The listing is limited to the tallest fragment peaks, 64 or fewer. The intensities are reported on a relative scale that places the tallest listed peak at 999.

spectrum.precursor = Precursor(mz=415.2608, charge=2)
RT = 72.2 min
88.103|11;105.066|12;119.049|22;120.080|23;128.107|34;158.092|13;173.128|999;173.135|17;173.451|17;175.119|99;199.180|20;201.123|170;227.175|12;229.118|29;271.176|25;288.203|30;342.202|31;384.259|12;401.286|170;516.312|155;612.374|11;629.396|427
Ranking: {"SILDLLR": "secure, 99%"}
Molecular formula: C37H68N10O11; Monoisotopic mass: 828.5069 Da; Precursor mass error: +0.2 ppm; Share of listed intensity explained: 94%; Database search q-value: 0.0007
Fragment assignments:
88.103|11 "unassigned";105.066|12 "unassigned";119.049|22 "unassigned";120.080|23 "unassigned";128.107|34 "unassigned";158.092|13 "y1-NH3";173.128|999 "a2";173.135|17 "unassigned";173.451|17 "unassigned";175.119|99 "y1";199.180|20 "int IL-CO";201.123|170 "b2";227.175|12 "int IL";229.118|29 "int LD";271.176|25 "y2-NH3";288.203|30 "y2";342.202|31 "int ILD";384.259|12 "y3-NH3";401.286|170 "y3";516.312|155 "y4";612.374|11 "y5-NH3";629.396|427 "y5"

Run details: The proteins underwent trypsin digestion. Fragment spectra were generated by HCD and measured on Orbitrap Fusion.